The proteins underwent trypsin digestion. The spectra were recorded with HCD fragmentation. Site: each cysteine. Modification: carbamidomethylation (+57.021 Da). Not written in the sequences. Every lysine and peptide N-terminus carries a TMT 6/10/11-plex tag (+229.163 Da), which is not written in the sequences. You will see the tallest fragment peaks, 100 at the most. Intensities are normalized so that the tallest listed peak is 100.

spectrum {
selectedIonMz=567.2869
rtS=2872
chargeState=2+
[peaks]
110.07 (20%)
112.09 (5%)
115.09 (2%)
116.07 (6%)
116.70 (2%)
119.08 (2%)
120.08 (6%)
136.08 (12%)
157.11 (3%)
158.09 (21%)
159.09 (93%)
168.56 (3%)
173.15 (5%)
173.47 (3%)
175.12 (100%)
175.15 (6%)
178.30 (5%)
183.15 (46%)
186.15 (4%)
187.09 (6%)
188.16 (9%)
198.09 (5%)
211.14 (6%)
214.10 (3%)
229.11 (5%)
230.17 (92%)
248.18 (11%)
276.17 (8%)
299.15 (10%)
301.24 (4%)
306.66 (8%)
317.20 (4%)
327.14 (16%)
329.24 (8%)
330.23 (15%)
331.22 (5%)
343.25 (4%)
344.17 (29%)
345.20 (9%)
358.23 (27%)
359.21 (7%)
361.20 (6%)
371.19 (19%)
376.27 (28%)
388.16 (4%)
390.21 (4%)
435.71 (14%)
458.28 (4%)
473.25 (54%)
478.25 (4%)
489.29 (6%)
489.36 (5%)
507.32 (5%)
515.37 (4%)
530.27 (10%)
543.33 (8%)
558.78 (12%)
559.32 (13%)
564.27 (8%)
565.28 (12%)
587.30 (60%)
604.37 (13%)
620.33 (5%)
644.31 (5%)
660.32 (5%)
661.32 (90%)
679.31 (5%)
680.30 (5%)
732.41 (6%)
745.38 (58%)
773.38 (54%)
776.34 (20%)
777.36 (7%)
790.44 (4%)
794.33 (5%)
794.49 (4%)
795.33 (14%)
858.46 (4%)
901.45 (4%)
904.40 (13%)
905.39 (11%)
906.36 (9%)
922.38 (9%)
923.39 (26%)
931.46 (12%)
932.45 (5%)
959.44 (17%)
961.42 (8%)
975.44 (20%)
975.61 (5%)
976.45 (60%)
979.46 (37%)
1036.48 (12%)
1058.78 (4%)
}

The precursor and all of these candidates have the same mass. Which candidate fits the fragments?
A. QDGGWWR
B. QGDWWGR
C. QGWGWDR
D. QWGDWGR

A = QDGGWWR.

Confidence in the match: 98%
Ions assigned: imm(R-NH3) = 112.09, y1-H2O = 157.11, y1-NH3 = 158.09, imm(W) = 159.09, y1 = 175.12, cleaved tag = 230.17, a1 = 330.23, y2-NH3 = 344.17, b1 = 358.23, y2 = 361.20, b2 = 473.25, b4 = 587.30, y5 = 661.32, a5 = 745.38, b5 = 773.38, y6 = 776.34